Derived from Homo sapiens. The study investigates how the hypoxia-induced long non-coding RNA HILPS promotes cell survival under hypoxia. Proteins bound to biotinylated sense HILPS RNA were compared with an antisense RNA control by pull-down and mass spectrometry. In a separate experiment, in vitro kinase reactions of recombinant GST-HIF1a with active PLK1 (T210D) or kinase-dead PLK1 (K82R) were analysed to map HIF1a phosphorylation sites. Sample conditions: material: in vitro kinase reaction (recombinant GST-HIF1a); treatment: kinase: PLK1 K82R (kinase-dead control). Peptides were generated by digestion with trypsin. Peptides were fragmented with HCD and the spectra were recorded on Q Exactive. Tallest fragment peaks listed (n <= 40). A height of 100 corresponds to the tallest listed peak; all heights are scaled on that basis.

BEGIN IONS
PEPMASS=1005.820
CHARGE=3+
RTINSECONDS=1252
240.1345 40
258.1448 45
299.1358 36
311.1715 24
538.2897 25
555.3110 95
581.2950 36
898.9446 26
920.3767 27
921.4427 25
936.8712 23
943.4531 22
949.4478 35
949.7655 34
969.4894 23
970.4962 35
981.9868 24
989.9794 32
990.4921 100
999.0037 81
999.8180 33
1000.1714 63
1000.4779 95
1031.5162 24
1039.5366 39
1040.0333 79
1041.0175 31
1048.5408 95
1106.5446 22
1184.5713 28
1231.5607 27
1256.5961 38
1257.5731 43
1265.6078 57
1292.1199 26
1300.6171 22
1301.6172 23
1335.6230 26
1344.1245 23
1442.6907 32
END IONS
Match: VASASAGSC(+71.04)DVPSPFNHRPGSHLDSHRR - outside chance, 35%
Fragment annotation:
240.13,b3-18
258.14,b3
311.17,b4-18
538.29,y4-17
555.31,y4
581.30,y10(2+)
920.38,b10
990.49,y8-17
999.00,y17(2+)
999.82,precursor-18(3+)
1039.54,y18-18(2+)
1040.03,y18-17(2+)
1048.54,y18(2+)
1184.57,y20-17(2+)
1256.60,y22-17(2+)
1300.62,y23(2+)
1335.62,y24-17(2+)
1344.12,y24(2+)